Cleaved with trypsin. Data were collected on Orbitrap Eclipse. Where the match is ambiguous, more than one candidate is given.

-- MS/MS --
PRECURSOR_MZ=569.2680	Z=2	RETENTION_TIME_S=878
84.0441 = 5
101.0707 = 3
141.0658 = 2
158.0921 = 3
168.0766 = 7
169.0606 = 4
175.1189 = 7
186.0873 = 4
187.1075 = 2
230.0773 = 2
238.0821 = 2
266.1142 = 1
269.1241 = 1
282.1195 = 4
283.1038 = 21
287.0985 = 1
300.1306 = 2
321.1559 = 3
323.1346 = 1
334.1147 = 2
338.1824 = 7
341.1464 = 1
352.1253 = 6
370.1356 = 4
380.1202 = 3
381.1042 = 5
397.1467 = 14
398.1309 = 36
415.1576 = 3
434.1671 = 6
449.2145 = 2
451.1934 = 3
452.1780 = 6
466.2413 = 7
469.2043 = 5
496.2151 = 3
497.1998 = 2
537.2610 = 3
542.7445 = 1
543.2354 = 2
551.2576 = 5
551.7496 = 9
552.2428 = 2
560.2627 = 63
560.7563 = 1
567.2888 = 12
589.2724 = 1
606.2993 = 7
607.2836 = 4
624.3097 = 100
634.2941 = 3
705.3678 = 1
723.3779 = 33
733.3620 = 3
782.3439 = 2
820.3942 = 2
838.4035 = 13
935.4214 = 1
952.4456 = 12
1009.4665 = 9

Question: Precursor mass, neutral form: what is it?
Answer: 1136.521 Da, from (m/z − 1.00728) × 2.

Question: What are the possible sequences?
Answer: QGNDVGTQYR
Posterior probability: 99%
Runners-up: nothing close

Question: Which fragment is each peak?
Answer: 175.12 y1, 338.18 y2, 466.24 y3, 567.29 y4, 624.31 y5, 723.38 y6, 838.40 y7, 952.45 y8, 1009.47 y9, 186.09 b2, 300.13 b3, 415.16 b4, 321.16 y2-NH3, 449.21 y3-NH3, 606.30 y5-H2O, 607.28 y5-NH3, 705.37 y6-H2O, 820.39 y7-H2O, 935.42 y8-NH3, 168.08 b2-H2O, 169.06 b2-NH3, 282.12 b3-H2O, 283.10 b3-NH3, 397.15 b4-H2O, 398.13 b4-NH3, 496.22 b5-H2O, 497.20 b5-NH3, 782.34 b8-H2O, 101.07 a1, 158.09 a2, 560.26 precursor-H2O 2+, 560.76 precursor-NH3 2+, 230.08 int. ND, 287.10 int. GND, 84.04 immonium Q-NH3

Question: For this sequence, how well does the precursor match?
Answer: The m/z calculates to 569.2678, so the error is +0.3 ppm.

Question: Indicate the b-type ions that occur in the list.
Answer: b2, b3 and b4.